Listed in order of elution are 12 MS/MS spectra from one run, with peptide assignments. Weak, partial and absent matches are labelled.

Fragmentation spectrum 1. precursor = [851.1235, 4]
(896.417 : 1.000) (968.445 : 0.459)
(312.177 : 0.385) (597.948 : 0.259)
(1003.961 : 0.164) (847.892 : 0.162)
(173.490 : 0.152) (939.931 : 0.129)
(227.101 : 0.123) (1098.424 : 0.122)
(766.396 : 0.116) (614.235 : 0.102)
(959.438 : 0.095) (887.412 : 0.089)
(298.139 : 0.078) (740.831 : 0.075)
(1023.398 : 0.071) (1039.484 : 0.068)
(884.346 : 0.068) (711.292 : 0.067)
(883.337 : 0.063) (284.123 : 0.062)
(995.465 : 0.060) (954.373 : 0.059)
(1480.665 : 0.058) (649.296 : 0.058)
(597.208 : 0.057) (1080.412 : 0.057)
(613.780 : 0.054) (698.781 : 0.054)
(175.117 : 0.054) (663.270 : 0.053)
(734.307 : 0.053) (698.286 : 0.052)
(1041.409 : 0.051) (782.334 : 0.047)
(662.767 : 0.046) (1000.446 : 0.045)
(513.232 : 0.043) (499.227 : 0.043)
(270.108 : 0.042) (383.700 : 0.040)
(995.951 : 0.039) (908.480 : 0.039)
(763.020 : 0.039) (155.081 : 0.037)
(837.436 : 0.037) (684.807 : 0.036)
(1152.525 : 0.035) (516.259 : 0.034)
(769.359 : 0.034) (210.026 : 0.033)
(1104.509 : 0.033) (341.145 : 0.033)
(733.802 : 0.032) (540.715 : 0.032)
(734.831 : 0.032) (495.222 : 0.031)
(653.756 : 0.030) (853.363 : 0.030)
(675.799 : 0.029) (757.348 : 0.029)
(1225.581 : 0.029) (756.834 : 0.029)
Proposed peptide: KGS[Phospho]FNPGDASGPEAAGSPPEEGGTSEAAPNKDHR
Confidence: probable
Mass error: +1.6 ppm
Backbone bonds with an ion: 19 of 33
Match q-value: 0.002
Protein match: Rho GTPase-activating protein 45 (Arhgap45, Q3TBD2)
Observed mass: 3400.465 Da
Matched peaks:
m/z 896.417: y_17²⁺
m/z 968.445: y_19²⁺
m/z 312.177: y_2
m/z 597.948: y_17³⁺
m/z 1003.961: y_20²⁺
m/z 847.892: y_16²⁺
m/z 939.931: y_18²⁺
m/z 227.101: internal-PE
m/z 1098.424: b_11
m/z 766.396: y_6
m/z 614.235: b_5
m/z 959.438: y_19-H2O²⁺
m/z 887.412: y_17-H2O²⁺
m/z 298.139: internal-PEA
m/z 1023.398: b_10-H2O
m/z 1039.484: y_21²⁺
m/z 884.346: b_8 13C
m/z 711.292: b_6
m/z 883.337: b_8
m/z 284.123: internal-GPE
m/z 995.465: y_20-NH3²⁺
m/z 954.373: b_9
m/z 649.296: b_14-H3PO4²⁺
m/z 597.208: b_5-NH3
m/z 1080.412: b_11-H2O
m/z 613.780: b_13-H3PO4²⁺
m/z 698.781: b_14²⁺ 13C
m/z 175.117: y_1
m/z 663.270: b_13²⁺ 13C
m/z 734.307: b_15²⁺ 13C
m/z 698.286: b_14²⁺
m/z 1041.409: b_10
m/z 662.767: b_13²⁺
m/z 1000.446: b_11-H3PO4
m/z 513.232: internal-PEAAGS
m/z 270.108: internal-PGD
m/z 383.700: y_6²⁺
m/z 908.480: y_8
m/z 155.081: internal-PG
m/z 837.436: y_7
m/z 684.807: b_15-H3PO4²⁺
m/z 1152.525: y_23²⁺
m/z 516.259: b_5-H3PO4
m/z 341.145: internal-PGDA
m/z 733.802: b_15²⁺
m/z 540.715: b_11-H2O²⁺
m/z 734.831: y_14²⁺
m/z 653.756: b_13-H2O²⁺
m/z 1225.581: y_11
m/z 756.834: b_17-H3PO4²⁺

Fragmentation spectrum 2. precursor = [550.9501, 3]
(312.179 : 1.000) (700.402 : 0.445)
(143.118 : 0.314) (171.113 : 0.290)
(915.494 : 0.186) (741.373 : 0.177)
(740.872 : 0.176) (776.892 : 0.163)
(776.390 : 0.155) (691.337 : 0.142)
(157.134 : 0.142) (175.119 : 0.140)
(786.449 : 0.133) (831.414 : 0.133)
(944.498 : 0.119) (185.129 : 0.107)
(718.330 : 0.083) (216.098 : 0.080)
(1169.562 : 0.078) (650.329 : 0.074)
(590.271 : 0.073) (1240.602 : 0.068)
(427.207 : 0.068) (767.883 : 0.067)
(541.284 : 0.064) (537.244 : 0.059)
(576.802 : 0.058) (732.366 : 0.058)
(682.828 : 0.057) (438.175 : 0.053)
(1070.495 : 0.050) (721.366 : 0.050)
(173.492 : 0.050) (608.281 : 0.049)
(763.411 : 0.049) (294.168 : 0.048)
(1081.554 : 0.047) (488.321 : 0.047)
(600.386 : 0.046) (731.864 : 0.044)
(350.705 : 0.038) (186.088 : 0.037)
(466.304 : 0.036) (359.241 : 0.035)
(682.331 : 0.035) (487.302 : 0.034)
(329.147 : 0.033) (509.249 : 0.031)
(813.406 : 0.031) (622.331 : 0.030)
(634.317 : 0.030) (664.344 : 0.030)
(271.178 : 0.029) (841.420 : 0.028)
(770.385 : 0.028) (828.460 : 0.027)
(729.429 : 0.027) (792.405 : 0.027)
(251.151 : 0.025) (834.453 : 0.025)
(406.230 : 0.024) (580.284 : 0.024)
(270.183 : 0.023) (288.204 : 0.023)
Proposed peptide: VAVNDAHLLQYN[Deamidated]HR
Confidence: confident
Mass error: +0.6 ppm
Backbone bonds with an ion: 13 of 13
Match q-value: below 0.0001
Protein match: Galectin-3 (Lgals3, P16110)
Observed mass: 1649.828 Da
Matched peaks:
m/z 312.179: y_2
m/z 143.118: a_2
m/z 171.113: b_2
m/z 741.373: y_12²⁺ 13C
m/z 740.872: y_12²⁺
m/z 776.892: y_13²⁺ 13C
m/z 776.390: y_13²⁺
m/z 691.337: y_11²⁺
m/z 175.119: y_1
m/z 831.414: y_6
m/z 944.498: y_7
m/z 718.330: y_5
m/z 590.271: y_4
m/z 427.207: y_3
m/z 767.883: y_13-NH3²⁺
m/z 541.284: y_8²⁺
m/z 576.802: y_9²⁺
m/z 732.366: y_12-H2O²⁺ 13C
m/z 682.828: y_11-NH3²⁺
m/z 438.175: internal-NDAH
m/z 294.168: y_2-H2O
m/z 1081.554: y_8
m/z 731.864: y_12-H2O²⁺
m/z 682.331: y_11-H2O²⁺
m/z 329.147: internal-VND
m/z 634.317: y_10²⁺
m/z 251.151: internal-HL
m/z 270.183: b_3

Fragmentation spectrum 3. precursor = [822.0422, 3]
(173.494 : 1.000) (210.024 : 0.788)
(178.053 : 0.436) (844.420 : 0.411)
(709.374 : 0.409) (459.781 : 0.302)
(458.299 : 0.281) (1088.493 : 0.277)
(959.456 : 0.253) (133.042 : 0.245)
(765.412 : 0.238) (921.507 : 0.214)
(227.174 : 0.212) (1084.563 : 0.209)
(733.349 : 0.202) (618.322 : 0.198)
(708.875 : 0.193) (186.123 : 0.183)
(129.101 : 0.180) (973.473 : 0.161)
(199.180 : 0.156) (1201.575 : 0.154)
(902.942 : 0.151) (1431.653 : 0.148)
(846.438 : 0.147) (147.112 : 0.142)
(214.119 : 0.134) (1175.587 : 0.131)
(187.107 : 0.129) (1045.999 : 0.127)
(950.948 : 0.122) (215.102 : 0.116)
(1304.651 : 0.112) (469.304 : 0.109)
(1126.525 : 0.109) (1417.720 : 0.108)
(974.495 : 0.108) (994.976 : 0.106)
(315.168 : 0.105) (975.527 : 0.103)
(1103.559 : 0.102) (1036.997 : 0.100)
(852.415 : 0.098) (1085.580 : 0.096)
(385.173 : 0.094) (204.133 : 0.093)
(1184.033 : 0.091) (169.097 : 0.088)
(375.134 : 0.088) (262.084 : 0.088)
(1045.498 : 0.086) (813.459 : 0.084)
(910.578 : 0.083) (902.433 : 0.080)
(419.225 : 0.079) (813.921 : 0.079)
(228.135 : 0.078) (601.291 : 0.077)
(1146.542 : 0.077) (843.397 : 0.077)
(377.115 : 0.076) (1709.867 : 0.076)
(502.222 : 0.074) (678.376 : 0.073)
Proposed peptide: VDC[Carbamidomethyl]TANTN[Deamidated]TC[Carbamidomethyl]NKYGVSGYPTLK
Confidence: possible
Also possible: VDC[Carbamidomethyl]TANTNTC[Carbamidomethyl]N[Deamidated]KYGVSGYPTLK (possible)
Protein match: Protein disulfide-isomerase A3 (Pdia3, P27773)
Observed mass: 2463.105 Da
Matched peaks (best match):
m/z 458.299: y_4
m/z 959.456: y_17²⁺
m/z 133.042: imm. C(cam)
m/z 765.412: y_7
m/z 921.507: y_9
m/z 1084.563: y_10
m/z 129.101: y_1-H2O
m/z 902.942: y_16²⁺ 13C
m/z 147.112: y_1
m/z 187.107: a_2
m/z 1045.999: y_19²⁺ 13C
m/z 950.948: y_17-NH3²⁺
m/z 215.102: b_2
m/z 994.976: y_18²⁺
m/z 1036.997: y_19-NH3²⁺
m/z 375.134: b_3
m/z 1045.498: y_19²⁺
m/z 902.433: y_16²⁺
m/z 843.397: y_15-NH3²⁺
m/z 377.115: internal-DC[Carbamidomethyl]T
m/z 678.376: y_6

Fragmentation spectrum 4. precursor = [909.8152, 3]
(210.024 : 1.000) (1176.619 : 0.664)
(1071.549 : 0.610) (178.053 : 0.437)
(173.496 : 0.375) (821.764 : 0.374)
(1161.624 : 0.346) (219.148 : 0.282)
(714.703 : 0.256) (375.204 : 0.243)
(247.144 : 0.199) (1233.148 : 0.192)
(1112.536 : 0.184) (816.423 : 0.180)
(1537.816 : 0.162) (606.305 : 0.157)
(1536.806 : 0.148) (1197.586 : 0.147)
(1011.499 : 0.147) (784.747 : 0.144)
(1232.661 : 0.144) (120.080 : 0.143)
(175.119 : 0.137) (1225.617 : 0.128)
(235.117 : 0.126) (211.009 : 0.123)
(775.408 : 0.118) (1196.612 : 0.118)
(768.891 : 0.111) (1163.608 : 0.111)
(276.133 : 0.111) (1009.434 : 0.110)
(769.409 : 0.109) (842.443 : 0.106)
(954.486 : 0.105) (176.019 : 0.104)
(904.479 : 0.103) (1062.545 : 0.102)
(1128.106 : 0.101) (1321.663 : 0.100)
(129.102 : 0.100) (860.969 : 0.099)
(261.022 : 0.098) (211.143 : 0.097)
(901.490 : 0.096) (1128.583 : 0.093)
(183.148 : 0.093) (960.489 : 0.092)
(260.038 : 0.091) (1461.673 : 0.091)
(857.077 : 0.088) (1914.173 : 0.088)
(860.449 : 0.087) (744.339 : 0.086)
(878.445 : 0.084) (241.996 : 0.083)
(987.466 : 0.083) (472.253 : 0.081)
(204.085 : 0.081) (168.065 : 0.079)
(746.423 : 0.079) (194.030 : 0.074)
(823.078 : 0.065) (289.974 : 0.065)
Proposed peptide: VFQPLPHENKPLTLSSYQTNKER as its M+1 isotope
Confidence: confident
Backbone bonds with an ion: 11 of 22
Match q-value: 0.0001
Protein match: Cystatin-B (Cstb, Q62426)
Observed mass: 2726.424 Da (M+1 peak)
Matched peaks:
m/z 1176.619: y_20²⁺
m/z 1071.549: y_18²⁺
m/z 219.148: a_2
m/z 375.204: b_3
m/z 247.144: b_2
m/z 1112.536: y_9
m/z 1537.816: y_13 13C
m/z 1536.806: y_13
m/z 784.747: y_20³⁺
m/z 120.080: imm. F
m/z 175.119: y_1
m/z 1225.617: y_10
m/z 775.408: y_6
m/z 954.486: y_16²⁺
m/z 1062.545: b_9
m/z 1128.106: y_19²⁺
m/z 472.253: b_4

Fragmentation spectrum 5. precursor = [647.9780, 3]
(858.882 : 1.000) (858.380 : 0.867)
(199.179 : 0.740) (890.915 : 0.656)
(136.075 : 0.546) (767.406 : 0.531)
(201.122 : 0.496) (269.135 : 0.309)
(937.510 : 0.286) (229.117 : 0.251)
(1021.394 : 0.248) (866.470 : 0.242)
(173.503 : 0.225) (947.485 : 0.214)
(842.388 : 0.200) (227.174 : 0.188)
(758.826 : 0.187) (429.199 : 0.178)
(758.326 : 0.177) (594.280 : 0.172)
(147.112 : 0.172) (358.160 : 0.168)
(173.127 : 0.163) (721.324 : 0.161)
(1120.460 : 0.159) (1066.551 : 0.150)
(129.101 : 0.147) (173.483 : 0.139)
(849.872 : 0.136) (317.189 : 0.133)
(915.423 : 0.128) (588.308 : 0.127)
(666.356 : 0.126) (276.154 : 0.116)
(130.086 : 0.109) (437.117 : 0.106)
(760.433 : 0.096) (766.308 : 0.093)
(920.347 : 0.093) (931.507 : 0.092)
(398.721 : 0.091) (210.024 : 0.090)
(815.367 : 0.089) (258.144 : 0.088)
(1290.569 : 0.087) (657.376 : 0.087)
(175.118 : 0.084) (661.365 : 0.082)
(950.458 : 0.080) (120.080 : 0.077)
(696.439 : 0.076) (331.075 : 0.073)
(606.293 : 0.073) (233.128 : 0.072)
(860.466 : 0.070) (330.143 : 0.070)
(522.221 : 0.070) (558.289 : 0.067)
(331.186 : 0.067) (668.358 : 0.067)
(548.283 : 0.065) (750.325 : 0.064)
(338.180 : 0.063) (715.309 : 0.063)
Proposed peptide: LISLSAQNLVDC[Carbamidomethyl]SNEEK with a sodium ion in place of a proton (+21.982 Da) (unlocalised)
Confidence: possible
Observed mass: 1940.912 Da
Matched peaks:
m/z 858.882: y_15²⁺ 13C
m/z 858.380: y_15²⁺
m/z 199.179: a_2
m/z 227.174: b_2
m/z 758.826: y_13²⁺ 13C
m/z 758.326: y_13²⁺
m/z 147.112: y_1
m/z 129.101: y_1-H2O
m/z 849.872: y_15-NH3²⁺
m/z 276.154: y_2
m/z 130.086: y_1-NH3
m/z 766.308: y_6
m/z 258.144: y_2-H2O

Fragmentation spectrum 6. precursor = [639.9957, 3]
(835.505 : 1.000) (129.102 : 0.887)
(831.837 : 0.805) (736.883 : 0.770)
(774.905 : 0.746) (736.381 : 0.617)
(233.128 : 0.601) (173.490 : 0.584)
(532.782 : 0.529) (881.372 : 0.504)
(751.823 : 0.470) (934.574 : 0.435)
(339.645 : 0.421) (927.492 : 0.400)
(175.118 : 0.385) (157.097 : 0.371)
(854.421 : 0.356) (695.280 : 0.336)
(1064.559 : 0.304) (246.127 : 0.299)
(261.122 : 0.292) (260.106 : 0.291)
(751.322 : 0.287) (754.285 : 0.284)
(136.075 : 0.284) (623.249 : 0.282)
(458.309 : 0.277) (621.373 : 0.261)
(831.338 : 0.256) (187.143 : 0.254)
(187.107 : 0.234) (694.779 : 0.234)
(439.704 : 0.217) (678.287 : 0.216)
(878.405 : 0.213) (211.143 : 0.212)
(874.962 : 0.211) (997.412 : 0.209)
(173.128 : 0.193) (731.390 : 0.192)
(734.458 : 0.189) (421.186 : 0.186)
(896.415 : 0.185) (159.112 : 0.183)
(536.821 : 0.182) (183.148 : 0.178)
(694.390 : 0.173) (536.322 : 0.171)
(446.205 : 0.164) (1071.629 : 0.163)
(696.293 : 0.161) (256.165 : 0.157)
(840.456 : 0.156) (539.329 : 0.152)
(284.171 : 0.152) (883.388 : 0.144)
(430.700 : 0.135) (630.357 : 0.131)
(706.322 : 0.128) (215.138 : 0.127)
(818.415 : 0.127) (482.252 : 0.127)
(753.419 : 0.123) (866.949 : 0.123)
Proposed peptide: VSPYPSFNVSSDVAALHK
Confidence: probable
Mass error: +1.1 ppm
Backbone bonds with an ion: 7 of 17
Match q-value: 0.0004
Protein match: Annexin A1 (Anxa1, P10107)
Observed mass: 1916.965 Da
Matched peaks:
m/z 129.102: y_1-H2O
m/z 736.883: y_14²⁺ 13C
m/z 736.381: y_14²⁺
m/z 927.492: y_9
m/z 136.075: imm. Y
m/z 621.373: y_6-NH3
m/z 187.107: b_2
m/z 159.112: a_2
m/z 256.165: a_3
m/z 840.456: y_8
m/z 539.329: y_5
m/z 284.171: y_2
m/z 753.419: y_7

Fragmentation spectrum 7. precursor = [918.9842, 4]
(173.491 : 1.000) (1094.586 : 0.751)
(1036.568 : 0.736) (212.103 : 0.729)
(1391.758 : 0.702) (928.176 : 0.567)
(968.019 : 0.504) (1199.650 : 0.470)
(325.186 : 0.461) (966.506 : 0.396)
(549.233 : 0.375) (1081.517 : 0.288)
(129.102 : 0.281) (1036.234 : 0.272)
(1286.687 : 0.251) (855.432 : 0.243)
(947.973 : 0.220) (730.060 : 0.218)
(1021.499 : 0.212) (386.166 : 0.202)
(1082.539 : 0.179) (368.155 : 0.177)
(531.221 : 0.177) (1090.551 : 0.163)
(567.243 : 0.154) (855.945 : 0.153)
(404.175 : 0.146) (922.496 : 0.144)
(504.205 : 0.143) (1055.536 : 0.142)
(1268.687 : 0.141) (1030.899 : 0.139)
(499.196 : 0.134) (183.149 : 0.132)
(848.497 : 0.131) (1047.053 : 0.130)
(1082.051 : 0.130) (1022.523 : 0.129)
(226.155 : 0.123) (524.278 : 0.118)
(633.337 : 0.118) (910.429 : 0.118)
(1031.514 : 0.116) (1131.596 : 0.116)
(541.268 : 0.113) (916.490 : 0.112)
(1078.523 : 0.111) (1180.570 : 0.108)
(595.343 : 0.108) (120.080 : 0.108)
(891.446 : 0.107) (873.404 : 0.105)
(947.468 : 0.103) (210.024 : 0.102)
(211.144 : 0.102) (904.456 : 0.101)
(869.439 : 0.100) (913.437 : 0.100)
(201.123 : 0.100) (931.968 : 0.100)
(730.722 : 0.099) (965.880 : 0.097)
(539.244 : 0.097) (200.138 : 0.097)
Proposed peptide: SSGATYPNIPLSSPLPGVPKPIFATVDGQEKFETK
Confidence: probable
Mass error: -0.3 ppm
Backbone bonds with an ion: 13 of 34
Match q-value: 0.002
Protein match: Mitochondrial-processing peptidase subunit alpha (Pmpca, Q9DC61)
Observed mass: 3671.908 Da
Matched peaks:
m/z 1094.586: y_20²⁺
m/z 1036.568: y_29³⁺ 13C
m/z 212.103: internal-PN
m/z 1391.758: y_26²⁺
m/z 928.176: y_26³⁺
m/z 968.019: y_17²⁺
m/z 1199.650: y_22²⁺
m/z 325.186: internal-PNI
m/z 966.506: y_8
m/z 549.233: b_6-H2O
m/z 1081.517: y_9
m/z 129.102: y_1-H2O
m/z 1036.234: y_29³⁺
m/z 1286.687: y_24²⁺
m/z 855.432: y_15²⁺
m/z 730.060: y_20³⁺
m/z 386.166: b_5-H2O
m/z 567.243: b_6
m/z 404.175: b_5
m/z 183.149: internal-IP-CO
m/z 226.155: internal-PK
m/z 524.278: y_4
m/z 541.268: y_9²⁺
m/z 1180.570: y_10
m/z 595.343: internal-PLSSPL
m/z 120.080: imm. F
m/z 891.446: y_7-H2O
m/z 873.404: b_9-H2O
m/z 211.144: internal-IP
m/z 201.123: internal-LS
m/z 965.880: y_27³⁺
m/z 539.244: a_6

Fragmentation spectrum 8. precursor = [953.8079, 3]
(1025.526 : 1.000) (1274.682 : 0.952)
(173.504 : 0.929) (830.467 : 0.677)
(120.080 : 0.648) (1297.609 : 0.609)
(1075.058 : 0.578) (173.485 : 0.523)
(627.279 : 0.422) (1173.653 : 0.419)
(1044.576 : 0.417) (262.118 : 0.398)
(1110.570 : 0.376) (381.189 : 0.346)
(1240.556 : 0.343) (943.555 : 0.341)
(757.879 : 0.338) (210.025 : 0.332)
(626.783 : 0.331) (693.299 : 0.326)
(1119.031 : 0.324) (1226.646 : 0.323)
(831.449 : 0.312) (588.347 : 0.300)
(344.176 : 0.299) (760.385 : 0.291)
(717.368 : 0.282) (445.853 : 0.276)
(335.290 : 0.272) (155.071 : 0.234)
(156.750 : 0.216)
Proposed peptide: FGGFGSSAVSGGSTAAMITETIIETDKPK
Confidence: probable
Mass error: +0.4 ppm
Backbone bonds with an ion: 11 of 28
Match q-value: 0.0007
Protein match: Coatomer subunit delta (Arcn1, Q5XJY5)
Observed mass: 2858.402 Da
Matched peaks:
m/z 1025.526: y_20²⁺
m/z 1274.682: y_11
m/z 830.467: y_7
m/z 120.080: imm. F
m/z 1075.058: y_21²⁺
m/z 1173.653: y_10
m/z 1044.576: y_9
m/z 262.118: b_3
m/z 1110.570: y_22²⁺
m/z 943.555: y_8
m/z 693.299: b_8-H2O
m/z 588.347: y_5
m/z 717.368: y_6

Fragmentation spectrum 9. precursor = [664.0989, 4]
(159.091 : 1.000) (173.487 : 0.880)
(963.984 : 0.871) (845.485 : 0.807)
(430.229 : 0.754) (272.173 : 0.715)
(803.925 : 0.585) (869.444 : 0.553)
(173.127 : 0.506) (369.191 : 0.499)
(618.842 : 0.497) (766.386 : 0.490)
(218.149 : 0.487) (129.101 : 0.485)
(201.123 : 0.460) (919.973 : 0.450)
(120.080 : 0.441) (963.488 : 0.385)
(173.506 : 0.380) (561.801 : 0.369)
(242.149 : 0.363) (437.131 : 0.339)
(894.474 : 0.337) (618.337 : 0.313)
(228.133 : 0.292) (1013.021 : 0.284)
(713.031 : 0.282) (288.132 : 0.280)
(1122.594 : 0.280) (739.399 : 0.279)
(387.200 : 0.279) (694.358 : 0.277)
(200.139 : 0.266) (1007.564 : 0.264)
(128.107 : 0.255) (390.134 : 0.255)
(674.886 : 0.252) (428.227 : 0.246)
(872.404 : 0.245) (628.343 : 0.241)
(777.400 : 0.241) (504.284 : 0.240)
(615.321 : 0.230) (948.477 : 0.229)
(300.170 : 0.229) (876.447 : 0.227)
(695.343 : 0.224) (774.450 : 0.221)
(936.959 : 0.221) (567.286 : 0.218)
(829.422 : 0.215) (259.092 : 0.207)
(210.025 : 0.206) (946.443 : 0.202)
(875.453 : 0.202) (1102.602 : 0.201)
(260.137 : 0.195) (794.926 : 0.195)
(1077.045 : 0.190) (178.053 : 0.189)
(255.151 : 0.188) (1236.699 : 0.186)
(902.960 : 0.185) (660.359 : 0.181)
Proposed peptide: VTWIQVSTMEELLDLKAQHPDAK as its M+1 isotope
Confidence: confident
Backbone bonds with an ion: 19 of 22
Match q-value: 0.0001
Protein match: Xanthine dehydrogenase/oxidase (Xdh, Q00519)
Observed mass: 2652.366 Da (M+1 peak)
Matched peaks:
m/z 159.091: imm. W
m/z 963.984: y_17²⁺ 13C
m/z 430.229: y_4
m/z 272.173: internal-WI-CO
m/z 803.925: y_14²⁺
m/z 869.444: y_15²⁺
m/z 173.127: a_2
m/z 369.191: b_3-H2O
m/z 618.842: y_11²⁺ 13C
m/z 766.386: y_7
m/z 218.149: y_2
m/z 129.101: y_1-H2O
m/z 201.123: b_2
m/z 919.973: y_16²⁺
m/z 963.488: y_17²⁺
m/z 561.801: y_10²⁺
m/z 242.149: internal-IQ
m/z 894.474: y_8
m/z 618.337: y_11²⁺
m/z 228.133: internal-QV
m/z 1013.021: y_18²⁺
m/z 288.132: internal-TW
m/z 1122.594: y_10
m/z 739.399: y_13²⁺
m/z 387.200: b_3
m/z 200.139: y_2-H2O
m/z 1007.564: y_9
m/z 390.134: internal-MEE
m/z 674.886: y_12²⁺
m/z 428.227: internal-WIQ
m/z 628.343: b_5
m/z 504.284: y_9²⁺
m/z 300.170: internal-WI
m/z 695.343: y_6
m/z 567.286: y_5
m/z 259.092: internal-EE
m/z 260.137: internal-TW-CO
m/z 794.926: y_14-H2O²⁺
m/z 1077.045: y_19²⁺

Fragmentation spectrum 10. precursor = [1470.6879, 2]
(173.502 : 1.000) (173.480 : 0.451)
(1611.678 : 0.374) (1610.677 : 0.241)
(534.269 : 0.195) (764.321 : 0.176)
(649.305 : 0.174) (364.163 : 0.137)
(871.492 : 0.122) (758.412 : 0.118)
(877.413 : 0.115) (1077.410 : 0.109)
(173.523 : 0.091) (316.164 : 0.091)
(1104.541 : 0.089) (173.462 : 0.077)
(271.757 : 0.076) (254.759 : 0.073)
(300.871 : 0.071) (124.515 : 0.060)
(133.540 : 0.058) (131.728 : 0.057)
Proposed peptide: VADSSPFASELLIPDDC[Carbamidomethyl]FVLDN[Deamidated]GLC[Carbamidomethyl]GK
Confidence: probable
Mass error: +1.5 ppm
Backbone bonds with an ion: 5 of 26
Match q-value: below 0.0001
Protein match: Macrophage-capping protein (Capg, Q99LB4)
Observed mass: 2939.361 Da
Matched peaks:
m/z 1611.678: y_14 13C
m/z 1610.677: y_14
m/z 534.269: y_5
m/z 764.321: y_7
m/z 364.163: y_3
m/z 877.413: y_8
m/z 316.164: internal-PFA

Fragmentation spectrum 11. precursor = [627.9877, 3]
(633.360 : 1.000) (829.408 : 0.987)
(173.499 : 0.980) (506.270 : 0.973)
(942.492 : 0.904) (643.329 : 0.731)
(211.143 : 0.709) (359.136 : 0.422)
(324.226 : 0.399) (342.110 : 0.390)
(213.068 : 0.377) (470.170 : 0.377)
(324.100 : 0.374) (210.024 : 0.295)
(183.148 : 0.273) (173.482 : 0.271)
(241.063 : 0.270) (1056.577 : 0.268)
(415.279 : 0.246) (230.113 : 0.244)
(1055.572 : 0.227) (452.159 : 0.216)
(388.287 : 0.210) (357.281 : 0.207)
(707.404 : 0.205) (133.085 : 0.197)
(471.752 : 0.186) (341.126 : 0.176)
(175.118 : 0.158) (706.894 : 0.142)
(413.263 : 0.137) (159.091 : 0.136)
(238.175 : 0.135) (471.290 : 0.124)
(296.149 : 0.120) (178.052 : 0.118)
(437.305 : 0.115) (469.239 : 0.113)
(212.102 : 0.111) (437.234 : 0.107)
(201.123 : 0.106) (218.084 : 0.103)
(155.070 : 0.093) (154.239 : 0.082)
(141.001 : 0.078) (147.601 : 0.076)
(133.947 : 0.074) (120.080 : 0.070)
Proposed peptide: C[Pyro-carbamidomethyl]PTQFPLILWHPYAR
Confidence: likely
Observed mass: 1880.941 Da
Matched peaks:
m/z 633.360: y_10²⁺
m/z 829.408: y_6
m/z 506.270: y_4
m/z 942.492: y_7
m/z 643.329: y_5
m/z 211.143: internal-PL
m/z 324.226: internal-PLI
m/z 342.110: b_3
m/z 213.068: a_2
m/z 470.170: b_4
m/z 324.100: b_3-H2O
m/z 183.148: internal-PL-CO
m/z 241.063: b_2
m/z 1056.577: y_8 13C
m/z 230.113: internal-TQ
m/z 1055.572: y_8
m/z 452.159: b_4-H2O
m/z 471.752: y_7²⁺
m/z 175.118: y_1
m/z 706.894: y_11²⁺
m/z 159.091: imm. W
m/z 212.102: internal-TQ-H2O
m/z 120.080: imm. F

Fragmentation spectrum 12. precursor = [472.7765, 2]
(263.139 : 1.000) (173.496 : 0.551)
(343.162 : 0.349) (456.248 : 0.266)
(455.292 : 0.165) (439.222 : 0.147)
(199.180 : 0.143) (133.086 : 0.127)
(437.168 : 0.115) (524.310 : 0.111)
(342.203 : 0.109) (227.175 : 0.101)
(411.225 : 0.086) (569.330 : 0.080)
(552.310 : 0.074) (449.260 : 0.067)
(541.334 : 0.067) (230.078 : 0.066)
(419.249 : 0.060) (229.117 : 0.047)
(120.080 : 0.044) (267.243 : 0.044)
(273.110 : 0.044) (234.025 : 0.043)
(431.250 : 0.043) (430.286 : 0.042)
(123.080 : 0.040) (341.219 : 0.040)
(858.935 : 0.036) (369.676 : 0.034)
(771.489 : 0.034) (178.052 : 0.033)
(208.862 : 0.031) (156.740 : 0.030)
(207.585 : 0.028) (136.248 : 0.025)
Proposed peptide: LLNDLLPF
Confidence: confident
Mass error: +0.6 ppm
Backbone bonds with an ion: 5 of 7
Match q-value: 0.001
Protein match: Rho guanine nucleotide exchange factor 1 (Arhgef1, Q61210)
Observed mass: 943.538 Da
Matched peaks:
m/z 263.139: y_2
m/z 343.162: internal-LND
m/z 456.248: b_4
m/z 439.222: b_4-NH3
m/z 199.180: a_2
m/z 342.203: internal-DLL
m/z 227.175: b_2
m/z 569.330: b_5
m/z 541.334: a_5
m/z 230.078: internal-ND
m/z 229.117: internal-DL
m/z 120.080: imm. F
m/z 341.219: b_3

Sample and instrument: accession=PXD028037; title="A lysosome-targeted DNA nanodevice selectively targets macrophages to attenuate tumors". Sample species: Mus musculus. Proteins were subjected to digestion with trypsin. Fragmentation: HCD; instrument: Orbitrap Fusion Lumos.